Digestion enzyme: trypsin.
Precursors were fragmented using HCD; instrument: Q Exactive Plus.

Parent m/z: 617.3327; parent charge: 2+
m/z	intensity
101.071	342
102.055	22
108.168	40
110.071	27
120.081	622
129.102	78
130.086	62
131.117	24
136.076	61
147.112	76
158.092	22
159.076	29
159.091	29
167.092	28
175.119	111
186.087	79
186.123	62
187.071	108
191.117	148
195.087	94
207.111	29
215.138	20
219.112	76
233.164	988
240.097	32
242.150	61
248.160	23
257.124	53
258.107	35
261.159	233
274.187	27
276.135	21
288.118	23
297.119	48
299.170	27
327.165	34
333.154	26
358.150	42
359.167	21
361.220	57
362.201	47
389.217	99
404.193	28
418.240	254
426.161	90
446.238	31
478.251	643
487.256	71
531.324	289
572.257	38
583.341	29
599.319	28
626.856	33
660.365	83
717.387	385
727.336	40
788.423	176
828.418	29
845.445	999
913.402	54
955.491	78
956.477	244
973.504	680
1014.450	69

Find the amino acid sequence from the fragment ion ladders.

With a charge of 2+, the precursor at m/z 617.3327 amounts to 1232.651 Da as a neutral molecule.

For the y series, read from the C-terminus and start from water plus a proton (19.018):
y1 175.119: +156.101 = R
y2 274.187: +99.068 = V
y3 361.220: +87.033 = S
y4 418.240: +57.020 = G
y5 531.324: +113.084 = L/I
y6 660.365: +129.041 = E
y7 717.387: +57.022 = G
y8 788.423: +71.036 = A
y9 845.445: +57.022 = G
y10 973.504: +128.059 = Q
Final y -> MH+: 260.15 = perhaps F + L/I (order unknown)

b ions in order from the N-terminus, measured from a proton (1.007):
b2 261.159: +260.152 = perhaps F + L/I (order unknown)
b3 389.217: +128.058 = Q
b4 446.238: +57.021 = G

Partial sequence: {260.152}QGAGELGSVR. Mass does not tell L from I, so L stands for either.

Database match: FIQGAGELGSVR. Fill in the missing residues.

260.152: FI, 260.152 by calculation
Whole peptide: calculated 1232.651 Da, measured 1232.651.

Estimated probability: 0.99
Ion assignments: 175.119 y1; 274.187 y2; 361.220 y3; 418.240 y4; 531.324 y5; 660.365 y6; 717.387 y7; 788.423 y8; 845.445 y9; 973.504 y10; 487.256 y10(2+); 261.159 b2; 389.217 b3; 446.238 b4; 158.092 y1-NH3; 828.418 y9-NH3; 955.491 y10-H2O; 956.477 y10-NH3; 478.251 y10-H2O(2+); 233.164 a2; 159.076 int. GE-CO; 186.087 int. QG; 187.071 int. GE; 240.097 int. AGE-H2O; 242.150 int. IQ; 257.124 int. QGA; 258.107 int. AGE; 299.170 int. IQG; 101.071 immonium Q; 102.055 immonium E; 120.081 immonium F